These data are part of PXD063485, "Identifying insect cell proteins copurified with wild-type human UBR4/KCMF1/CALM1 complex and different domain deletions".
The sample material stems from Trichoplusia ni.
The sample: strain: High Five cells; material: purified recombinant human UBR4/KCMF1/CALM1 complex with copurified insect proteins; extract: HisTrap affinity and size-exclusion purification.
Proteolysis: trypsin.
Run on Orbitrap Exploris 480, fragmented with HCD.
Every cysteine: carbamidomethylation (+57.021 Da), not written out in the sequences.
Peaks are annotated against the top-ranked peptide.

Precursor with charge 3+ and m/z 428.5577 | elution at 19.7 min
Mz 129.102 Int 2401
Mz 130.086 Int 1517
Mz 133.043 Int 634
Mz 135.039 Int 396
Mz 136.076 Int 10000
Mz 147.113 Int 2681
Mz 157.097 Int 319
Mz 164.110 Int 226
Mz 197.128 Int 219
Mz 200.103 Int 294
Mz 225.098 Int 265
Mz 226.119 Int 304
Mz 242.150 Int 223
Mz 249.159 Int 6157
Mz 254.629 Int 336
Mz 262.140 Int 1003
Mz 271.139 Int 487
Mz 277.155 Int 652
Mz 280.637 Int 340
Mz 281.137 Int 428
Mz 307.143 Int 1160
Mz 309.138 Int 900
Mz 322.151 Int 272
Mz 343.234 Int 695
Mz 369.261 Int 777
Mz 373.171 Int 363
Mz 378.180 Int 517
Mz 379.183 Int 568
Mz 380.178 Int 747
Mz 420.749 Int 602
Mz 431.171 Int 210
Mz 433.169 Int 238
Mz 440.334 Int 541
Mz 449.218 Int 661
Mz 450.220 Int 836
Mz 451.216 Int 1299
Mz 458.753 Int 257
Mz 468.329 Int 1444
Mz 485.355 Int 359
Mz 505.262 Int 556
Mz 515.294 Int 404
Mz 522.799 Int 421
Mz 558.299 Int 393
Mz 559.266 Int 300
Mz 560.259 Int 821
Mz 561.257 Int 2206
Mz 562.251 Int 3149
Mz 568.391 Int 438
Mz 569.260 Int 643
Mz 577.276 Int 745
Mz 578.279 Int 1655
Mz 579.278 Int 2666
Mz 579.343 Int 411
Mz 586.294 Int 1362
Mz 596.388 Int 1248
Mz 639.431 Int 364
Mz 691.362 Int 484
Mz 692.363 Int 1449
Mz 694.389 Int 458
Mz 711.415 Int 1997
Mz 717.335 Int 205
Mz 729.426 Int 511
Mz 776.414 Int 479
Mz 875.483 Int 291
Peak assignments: y1 147.11, y1-H2O 129.10, y1-NH3 130.09, b6-H2O 577.28, y3 343.23, y8 776.41, b5++ 254.63, a2 157.10, y9 875.48
Call: SPSHVSGSTTPVK, 0.90
Mods: none | Molecular formula: C54H90N16O20 | Theoretical neutral mass: 1282.6517 Da | Bond coverage: 4 of 12 | Species: Trichoplusia ni | Observed mass: 1282.651 Da | Order not fixed by the main ion series: S1-H4, S6-T10, P11-V12